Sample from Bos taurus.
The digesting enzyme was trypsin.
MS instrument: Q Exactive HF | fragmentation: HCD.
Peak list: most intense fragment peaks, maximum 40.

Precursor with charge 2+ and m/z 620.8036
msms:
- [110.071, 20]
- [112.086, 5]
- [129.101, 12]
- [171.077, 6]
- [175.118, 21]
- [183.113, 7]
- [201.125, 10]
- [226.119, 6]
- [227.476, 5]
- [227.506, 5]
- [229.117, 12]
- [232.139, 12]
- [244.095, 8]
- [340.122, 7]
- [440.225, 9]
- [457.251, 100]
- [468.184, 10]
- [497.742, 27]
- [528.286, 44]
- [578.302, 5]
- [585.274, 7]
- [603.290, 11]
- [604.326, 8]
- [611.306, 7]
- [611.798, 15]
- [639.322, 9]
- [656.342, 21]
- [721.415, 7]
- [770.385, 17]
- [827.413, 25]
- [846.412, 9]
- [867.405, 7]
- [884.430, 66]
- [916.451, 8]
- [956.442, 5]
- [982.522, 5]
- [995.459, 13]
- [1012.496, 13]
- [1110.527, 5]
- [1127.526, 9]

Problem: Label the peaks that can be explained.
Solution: 175.118 is y1 +R; 232.139 is y2 +G; 457.251 is y4 +PQ; 528.286 is y5 +A; 656.342 is y6 +Q; 770.385 is y7 +N; 827.413 is y8 +G; 884.430 is y9 +G; 1012.496 is y10 +Q; 1127.526 is y11 +D; 229.117 is b2 +LD; 585.274 is b6; 440.225 is y4-NH3; 639.322 is y6-NH3; 867.405 is y9-NH3; 995.459 is y10-NH3; 201.125 is a2; 611.798 is prec-H2O++; 226.119 is int. PQ; 112.086 is immonium R-NH3

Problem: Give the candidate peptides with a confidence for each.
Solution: LDQGGNQAPQGR (0.99)

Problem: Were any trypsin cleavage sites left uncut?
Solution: There are none.